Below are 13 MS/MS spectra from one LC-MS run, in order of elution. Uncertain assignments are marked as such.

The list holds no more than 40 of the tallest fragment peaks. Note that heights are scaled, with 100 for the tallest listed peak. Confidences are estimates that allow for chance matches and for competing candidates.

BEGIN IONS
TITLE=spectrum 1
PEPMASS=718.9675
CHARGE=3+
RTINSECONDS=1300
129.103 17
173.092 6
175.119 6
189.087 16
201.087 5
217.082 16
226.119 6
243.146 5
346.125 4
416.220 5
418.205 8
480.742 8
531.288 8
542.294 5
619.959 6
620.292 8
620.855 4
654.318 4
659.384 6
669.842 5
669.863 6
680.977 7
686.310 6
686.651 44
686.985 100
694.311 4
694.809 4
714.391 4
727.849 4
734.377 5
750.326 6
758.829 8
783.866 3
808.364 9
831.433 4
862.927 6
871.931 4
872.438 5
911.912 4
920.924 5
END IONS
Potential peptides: {"SEEEQSSAS[Phospho]VKKDET[Phospho]NVK": 0.20, "SEEEQS[Phospho]SASVKKDET[Phospho]NVK": 0.20, "SEEEQSS[Phospho]ASVKKDET[Phospho]NVK": 0.15, "SEEEQS[Phospho]SAS[Phospho]VKKDETNVK": 0.10}
Too few site-determining ions to place the modification firmly.
Marked peaks for the leading candidate: 217.082 -> b2 | 346.125 -> b3 | 129.103 -> y1-H2O | 727.849 -> y13-H3PO4++ | 920.924 -> y16-H3PO4++ | 694.311 -> b13-H3PO4++ | 758.829 -> b14-H3PO4++ | 189.087 -> a2 | 686.310 -> p-H3PO4+++ | 694.809 -> b13-H3PO4++ iso1

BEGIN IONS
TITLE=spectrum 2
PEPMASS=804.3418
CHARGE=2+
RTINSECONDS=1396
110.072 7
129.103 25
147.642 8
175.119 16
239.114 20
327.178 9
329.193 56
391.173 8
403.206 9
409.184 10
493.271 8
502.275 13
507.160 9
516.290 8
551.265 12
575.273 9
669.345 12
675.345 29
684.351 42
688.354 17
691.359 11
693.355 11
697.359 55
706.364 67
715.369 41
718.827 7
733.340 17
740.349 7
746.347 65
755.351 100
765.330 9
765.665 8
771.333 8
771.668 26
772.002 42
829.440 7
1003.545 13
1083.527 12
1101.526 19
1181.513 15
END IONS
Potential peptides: {"THTS[Phospho]PPRAPSS[Phospho]PGR": 0.80, "THTS[Phospho]PPRAPS[Phospho]SPGR": 0.05}
Too few site-determining ions to place the modification firmly.
Marked peaks for the leading candidate: 175.119 -> y1 | 329.193 -> y3 | 1101.526 -> y10 | 551.265 -> y10++ | 239.114 -> b2 | 507.160 -> b4 | 1003.545 -> y10-H3PO4 | 502.275 -> y10-H3PO4++ | 409.184 -> b4-H3PO4 | 1181.513 -> b11-H3PO4 | 755.351 -> p-H3PO4++ | 110.072 -> immonium H

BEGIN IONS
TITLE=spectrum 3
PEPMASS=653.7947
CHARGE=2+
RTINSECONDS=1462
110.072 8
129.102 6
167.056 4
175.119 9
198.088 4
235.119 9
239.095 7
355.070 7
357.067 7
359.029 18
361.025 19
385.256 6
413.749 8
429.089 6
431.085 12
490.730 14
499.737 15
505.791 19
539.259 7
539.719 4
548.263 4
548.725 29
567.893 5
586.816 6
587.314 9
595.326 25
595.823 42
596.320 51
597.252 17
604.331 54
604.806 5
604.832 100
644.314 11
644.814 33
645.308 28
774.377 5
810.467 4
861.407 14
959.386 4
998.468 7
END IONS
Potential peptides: {"IPHSS[Phospho]SSENIR": 0.35, "IPHSSS[Phospho]SENIR": 0.25, "IPHSSSS[Phospho]ENIR": 0.20, "IPHS[Phospho]SSSENIR": 0.10}
Too few site-determining ions to place the modification firmly.
Marked peaks for the leading candidate: 175.119 -> y1 | 959.386 -> y8 | 548.725 -> y9++ | 597.252 -> y10++ | 774.377 -> y7-H3PO4 | 861.407 -> y8-H3PO4 | 998.468 -> y9-H3PO4 | 499.737 -> y9-H3PO4++ | 539.719 -> y9-H2O++ | 548.263 -> y10-H3PO4++ | 604.806 -> p-H3PO4++ | 110.072 -> immonium H

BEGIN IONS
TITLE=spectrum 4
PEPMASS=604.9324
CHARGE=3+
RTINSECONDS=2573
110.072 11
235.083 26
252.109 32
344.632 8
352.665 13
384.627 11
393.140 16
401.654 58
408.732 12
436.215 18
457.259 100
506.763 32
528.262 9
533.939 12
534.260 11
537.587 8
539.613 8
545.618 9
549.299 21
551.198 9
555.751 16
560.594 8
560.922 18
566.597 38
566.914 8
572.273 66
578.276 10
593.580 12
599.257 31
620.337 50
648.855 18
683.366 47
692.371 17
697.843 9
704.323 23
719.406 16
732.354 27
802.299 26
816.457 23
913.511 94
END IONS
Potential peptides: {"NHS[Phospho]GS[Phospho]RTPPVALSSSR": 0.60, "NHS[Phospho]GSRT[Phospho]PPVALSSSR": 0.40}
Too few site-determining ions to place the modification firmly.
Marked peaks for the leading candidate: 436.215 -> y4 | 549.299 -> y5 | 620.337 -> y6 | 719.406 -> y7 | 816.457 -> y8 | 408.732 -> y8++ | 913.511 -> y9 | 457.259 -> y9++ | 697.843 -> y13++ | 566.914 -> y15+++ | 252.109 -> b2 | 648.855 -> y13-H3PO4++ | 732.354 -> y14-H3PO4++ | 235.083 -> b2-NH3 | 802.299 -> b7-H3PO4 | 401.654 -> b7-H3PO4++ | 572.273 -> p-H3PO4+++ | 599.257 -> p-NH3+++ | 110.072 -> immonium H

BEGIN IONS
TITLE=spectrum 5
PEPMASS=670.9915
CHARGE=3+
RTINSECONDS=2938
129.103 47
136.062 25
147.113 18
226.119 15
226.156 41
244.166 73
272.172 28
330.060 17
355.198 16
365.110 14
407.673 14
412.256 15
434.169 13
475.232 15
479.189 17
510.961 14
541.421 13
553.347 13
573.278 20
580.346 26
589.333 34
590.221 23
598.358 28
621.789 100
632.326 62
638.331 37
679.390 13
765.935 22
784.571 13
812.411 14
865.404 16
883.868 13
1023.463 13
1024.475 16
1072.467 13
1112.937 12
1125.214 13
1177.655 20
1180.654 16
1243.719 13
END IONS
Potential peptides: {"[Gln->pyro-Glu]-QDSS[Phospho]PQKPQEPKPTGVPK": 0.80, "[Gln->pyro-Glu]-QDS[Phospho]SPQKPQEPKPTGVPK": 0.10}
Too few site-determining ions to place the modification firmly.
Marked peaks for the leading candidate: 147.113 -> y1 | 244.166 -> y2 | 598.358 -> y6 | 412.256 -> y8++ | 1177.655 -> y11 | 589.333 -> y11++ | 765.935 -> y14++ | 129.103 -> y1-H2O | 226.156 -> y2-H2O | 580.346 -> y6-H2O | 638.331 -> p-H3PO4+++ | 355.198 -> internal EPK

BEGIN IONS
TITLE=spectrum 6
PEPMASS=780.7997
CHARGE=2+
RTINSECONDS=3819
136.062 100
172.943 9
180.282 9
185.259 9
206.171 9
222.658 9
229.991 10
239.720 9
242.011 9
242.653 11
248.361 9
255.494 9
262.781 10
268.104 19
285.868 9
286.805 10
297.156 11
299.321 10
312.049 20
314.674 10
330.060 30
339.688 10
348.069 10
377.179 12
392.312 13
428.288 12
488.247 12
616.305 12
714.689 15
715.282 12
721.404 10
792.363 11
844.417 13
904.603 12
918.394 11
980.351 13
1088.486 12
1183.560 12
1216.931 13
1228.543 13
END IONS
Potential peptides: {"SM[Oxidation]S[Phospho]ADEDLQEPSR": 0.60, "S[Phospho]M[Oxidation]SADEDLQEPSR": 0.30}
Too few site-determining ions to place the modification firmly.
Marked peaks for the leading candidate: 488.247 -> y4 | 616.305 -> y5 | 844.417 -> y7 | 1088.486 -> y9 | 1228.543 -> y11-H3PO4

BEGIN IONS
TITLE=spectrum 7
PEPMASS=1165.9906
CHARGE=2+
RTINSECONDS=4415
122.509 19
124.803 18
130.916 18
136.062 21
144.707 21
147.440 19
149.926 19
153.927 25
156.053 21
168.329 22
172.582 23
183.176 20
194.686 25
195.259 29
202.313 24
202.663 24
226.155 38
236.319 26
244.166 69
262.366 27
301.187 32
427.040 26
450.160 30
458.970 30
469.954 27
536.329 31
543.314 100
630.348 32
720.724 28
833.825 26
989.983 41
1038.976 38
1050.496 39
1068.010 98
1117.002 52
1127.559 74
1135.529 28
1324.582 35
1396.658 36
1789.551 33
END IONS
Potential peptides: {"S[Phospho]SPKEEVAS[Phospho]EPEEAASPTTPK": 0.75, "SS[Phospho]PKEEVAS[Phospho]EPEEAASPTTPK": 0.15}
Too few site-determining ions to place the modification firmly.
Marked peaks for the leading candidate: 244.166 -> y2 | 543.314 -> y5 | 630.348 -> y6 | 1127.559 -> y11 | 1038.976 -> y19++ | 226.155 -> y2-H2O | 1396.658 -> y14-H3PO4 | 989.983 -> y19-H3PO4++ | 1117.002 -> p-H3PO4++

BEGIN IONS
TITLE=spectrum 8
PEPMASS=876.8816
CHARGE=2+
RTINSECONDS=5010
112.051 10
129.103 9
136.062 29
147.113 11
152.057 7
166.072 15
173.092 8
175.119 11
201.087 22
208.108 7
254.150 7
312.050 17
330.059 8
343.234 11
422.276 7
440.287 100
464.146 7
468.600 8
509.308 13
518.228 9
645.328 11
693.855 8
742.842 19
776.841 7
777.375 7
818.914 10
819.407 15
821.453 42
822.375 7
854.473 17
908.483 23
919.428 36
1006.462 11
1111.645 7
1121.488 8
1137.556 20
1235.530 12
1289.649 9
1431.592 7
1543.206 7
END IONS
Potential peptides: {"AELGM[Oxidation]NDSPSQS[Phospho]PPVK": 0.98}
Marked peaks: 147.113 -> y1 | 343.234 -> y3 | 440.287 -> y4 | 822.375 -> y7 | 919.428 -> y8 | 1006.462 -> y9 | 1121.488 -> y10 | 1235.530 -> y11 | 776.841 -> y14++ | 201.087 -> b2 | 518.228 -> b5 | 129.103 -> y1-H2O | 422.276 -> y4-H2O | 509.308 -> y5-H3PO4 | 821.453 -> y8-H3PO4 | 908.483 -> y9-H3PO4 | 1137.556 -> y11-H3PO4 | 173.092 -> a2 | 464.146 -> internal M[Oxidation]NDS

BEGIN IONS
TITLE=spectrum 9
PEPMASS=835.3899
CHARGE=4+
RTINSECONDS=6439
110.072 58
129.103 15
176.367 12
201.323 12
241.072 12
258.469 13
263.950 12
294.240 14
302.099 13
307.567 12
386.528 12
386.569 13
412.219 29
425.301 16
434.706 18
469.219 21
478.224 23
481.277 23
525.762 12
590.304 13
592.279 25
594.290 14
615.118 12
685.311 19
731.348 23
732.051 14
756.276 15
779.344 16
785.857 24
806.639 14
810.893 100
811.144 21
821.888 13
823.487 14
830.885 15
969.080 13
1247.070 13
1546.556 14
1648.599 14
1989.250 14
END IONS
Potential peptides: {"RPFTNDHSLDEGMGLVHSNTATEHIPS[Phospho]PAK": 0.55}
Marked peaks: 731.348 -> b6 | 434.706 -> b7++ | 478.224 -> b8++ | 592.279 -> b10++ | 685.311 -> b12++ | 779.344 -> b14++ | 129.103 -> y1-H2O | 481.277 -> y5-H3PO4 | 469.219 -> b8-H2O++ | 525.762 -> b9-H2O++ | 1247.070 -> b23-NH3++ | 810.893 -> p-H3PO4++++ | 830.885 -> p-H2O++++ | 302.099 -> internal DEG | 110.072 -> immonium H | 811.144 -> p-H3PO4++++ iso1

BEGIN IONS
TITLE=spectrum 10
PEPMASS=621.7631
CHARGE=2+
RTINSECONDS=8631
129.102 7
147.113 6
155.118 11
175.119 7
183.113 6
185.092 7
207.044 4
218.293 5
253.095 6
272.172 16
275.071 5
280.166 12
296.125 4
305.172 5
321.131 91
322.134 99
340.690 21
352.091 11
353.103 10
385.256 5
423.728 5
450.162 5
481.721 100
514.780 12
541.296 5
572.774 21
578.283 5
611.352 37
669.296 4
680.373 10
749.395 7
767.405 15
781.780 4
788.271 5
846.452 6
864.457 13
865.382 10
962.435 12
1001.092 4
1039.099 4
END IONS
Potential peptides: {"S[Phospho]LPSS[Phospho]PELPR": 0.99}
Marked peaks: 175.119 -> y1 | 272.172 -> y2 | 385.256 -> y3 | 611.352 -> y5 | 865.382 -> y7 | 962.435 -> y8 | 481.721 -> y8++ | 680.373 -> y6-H3PO4 | 340.690 -> y6-H3PO4++ | 767.405 -> y7-H3PO4 | 864.457 -> y8-H3PO4 | 183.113 -> b2-H3PO4 | 280.166 -> b3-H3PO4 | 253.095 -> a2 | 572.774 -> p-H3PO4++ | 185.092 -> internal PS | 352.091 -> internal PSS[Phospho]

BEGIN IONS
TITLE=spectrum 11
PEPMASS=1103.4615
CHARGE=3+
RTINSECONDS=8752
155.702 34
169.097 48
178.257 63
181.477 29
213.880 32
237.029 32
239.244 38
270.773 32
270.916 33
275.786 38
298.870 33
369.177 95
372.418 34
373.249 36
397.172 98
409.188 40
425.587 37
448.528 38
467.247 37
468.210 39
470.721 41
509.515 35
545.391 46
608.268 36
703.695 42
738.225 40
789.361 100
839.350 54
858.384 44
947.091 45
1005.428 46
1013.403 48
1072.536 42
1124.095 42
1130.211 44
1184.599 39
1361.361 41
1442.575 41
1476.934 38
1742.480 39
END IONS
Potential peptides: {"[Gln->pyro-Glu]-QADVADQQTTELPAENGETENQS[Phospho]PASEEEK": 0.60}
Marked peaks: 789.361 -> y7 | 1013.403 -> y18++ | 397.172 -> b4 | 468.210 -> b5 | 839.350 -> b8 | 858.384 -> y8-H3PO4 | 369.177 -> a4

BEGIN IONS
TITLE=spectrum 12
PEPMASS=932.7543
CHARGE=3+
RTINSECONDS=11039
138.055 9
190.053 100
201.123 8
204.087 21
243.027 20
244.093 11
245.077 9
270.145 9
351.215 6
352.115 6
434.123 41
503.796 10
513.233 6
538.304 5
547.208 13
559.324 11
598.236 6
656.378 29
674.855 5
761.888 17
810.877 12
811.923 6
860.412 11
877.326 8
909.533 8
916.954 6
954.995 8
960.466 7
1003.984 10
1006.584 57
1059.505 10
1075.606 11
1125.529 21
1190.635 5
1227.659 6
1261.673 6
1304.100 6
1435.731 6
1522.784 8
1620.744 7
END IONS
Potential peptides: {"[Acetyl]-M[Oxidation]EDIDQSSLVSSSADS[Phospho]PPRPPPAFK": 0.99}
Marked peaks: 559.324 -> y5 | 656.378 -> y6 | 909.533 -> y8 | 1006.584 -> y9 | 503.796 -> y9++ | 1620.744 -> y15 | 810.877 -> y15++ | 860.412 -> y16++ | 916.954 -> y17++ | 960.466 -> y18++ | 1003.984 -> y19++ | 1125.529 -> y21++ | 1304.100 -> y24++ | 190.053 -> b1 | 434.123 -> b3 | 547.208 -> b4 | 877.326 -> b7 | 1075.606 -> y10-H3PO4 | 538.304 -> y10-H3PO4++ | 1190.635 -> y11-H3PO4 | 1261.673 -> y12-H3PO4 | 674.855 -> y13-H3PO4++ | 1435.731 -> y14-H3PO4 | 761.888 -> y15-H3PO4++ | 954.995 -> y19-H3PO4++ | 1059.505 -> y20-NH3++ | 598.236 -> b5-CH4SO | 201.123 -> internal SL | 244.093 -> internal DQ | 245.077 -> internal ED | 351.215 -> internal PPR

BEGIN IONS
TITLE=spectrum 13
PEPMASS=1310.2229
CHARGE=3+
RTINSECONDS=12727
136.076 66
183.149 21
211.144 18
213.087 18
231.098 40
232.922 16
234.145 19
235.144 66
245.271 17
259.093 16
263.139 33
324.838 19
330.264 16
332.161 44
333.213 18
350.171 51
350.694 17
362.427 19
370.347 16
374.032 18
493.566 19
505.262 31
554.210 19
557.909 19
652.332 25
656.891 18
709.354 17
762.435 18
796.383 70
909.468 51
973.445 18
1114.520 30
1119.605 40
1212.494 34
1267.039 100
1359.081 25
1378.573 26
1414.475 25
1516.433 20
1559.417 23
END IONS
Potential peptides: {"LPQSGSQSS[Phospho]M[Oxidation]IPSPPEDDEEEDNDEPLLSGFGDVSK": 0.25, "LPQS[Phospho]GSQSSM[Oxidation]IPSPPEDDEEEDNDEPLLSGFGDVSK": 0.20, "LPQSGS[Phospho]QSSM[Oxidation]IPSPPEDDEEEDNDEPLLSGFGDVSK": 0.20, "LPQSGSQS[Phospho]SM[Oxidation]IPSPPEDDEEEDNDEPLLSGFGDVSK": 0.20}
Too few site-determining ions to place the modification firmly.
Marked peaks for the leading candidate: 234.145 -> y2 | 333.213 -> y3 | 505.262 -> y5 | 652.332 -> y6 | 709.354 -> y7 | 796.383 -> y8 | 909.468 -> y9 | 1119.605 -> y11 | 1267.039 -> y23++ | 1359.081 -> y25++ | 211.144 -> b2 | 1212.494 -> b11 | 1114.520 -> b11-H3PO4 | 1378.573 -> b13-H2O | 183.149 -> a2 | 231.098 -> internal EE-CO | 259.093 -> internal EE | 554.210 -> internal PPEDD

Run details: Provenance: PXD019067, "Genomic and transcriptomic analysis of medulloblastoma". The sample was sourced from Mus musculus. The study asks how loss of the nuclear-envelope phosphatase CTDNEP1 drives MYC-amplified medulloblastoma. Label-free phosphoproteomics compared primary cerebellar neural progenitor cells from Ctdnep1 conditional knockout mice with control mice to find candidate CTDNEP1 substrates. Recorded for this sample: material: cerebellar neural progenitor cells (primary culture); extract: phosphopeptides. Protein cleavage by trypsin. Instrument | LTQ Orbitrap Elite.